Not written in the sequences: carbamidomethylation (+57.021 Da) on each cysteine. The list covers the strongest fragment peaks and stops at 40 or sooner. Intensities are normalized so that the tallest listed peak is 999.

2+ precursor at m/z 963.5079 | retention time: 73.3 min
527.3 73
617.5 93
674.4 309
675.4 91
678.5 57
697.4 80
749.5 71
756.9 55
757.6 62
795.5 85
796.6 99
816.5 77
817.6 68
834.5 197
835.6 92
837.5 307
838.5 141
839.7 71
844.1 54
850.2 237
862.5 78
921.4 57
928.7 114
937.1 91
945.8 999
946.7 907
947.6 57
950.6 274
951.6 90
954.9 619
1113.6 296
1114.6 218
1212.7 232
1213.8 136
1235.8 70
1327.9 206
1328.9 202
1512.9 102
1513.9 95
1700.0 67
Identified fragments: 617.5 = y5; 674.4 = y6 +G; 837.5 = y7 +Y; 950.6 = y8 +L; 1113.6 = y9 +Y; 1212.7 = y10 +V; 1327.9 = y11 +D; 1512.9 = y13 +GK; 756.9 = y13++; 850.2 = y15++ +SV; 697.4 = b7-NH3; 795.5 = b8-H2O; 796.6 = b8-NH3; 1235.8 = b11-NH3; 954.9 = prec-H2O++; 675.4 = y6 M+1; 838.5 = y7 M+1; 951.6 = y8 M+1; 1114.6 = y9 M+1; 1213.8 = y10 M+1; 1328.9 = y11 M+1; 1513.9 = y13 M+1
Proposed sequence: QVSVGKDVYLYGTINNR
Posterior probability: 0.99
Alternatives: n/a
Elemental formula: C85H136N24O27
Precursor mass error: +0.3 ppm
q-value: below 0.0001
Order taken from the database: Q1-V2, S3-V4, G5-K6, T13-R17

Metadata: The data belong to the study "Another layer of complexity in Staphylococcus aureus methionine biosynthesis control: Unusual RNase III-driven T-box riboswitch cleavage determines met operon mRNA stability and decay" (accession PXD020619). organism=Staphylococcus aureus subsp. aureus str. Newman. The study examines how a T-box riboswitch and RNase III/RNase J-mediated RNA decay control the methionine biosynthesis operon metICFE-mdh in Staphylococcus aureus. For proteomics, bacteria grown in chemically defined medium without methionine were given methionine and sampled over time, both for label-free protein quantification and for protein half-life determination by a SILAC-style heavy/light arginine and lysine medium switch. Protein cleavage by trypsin. Which fragmentation method? CID. The fragment scans are low resolution (about ±0.5 m/z).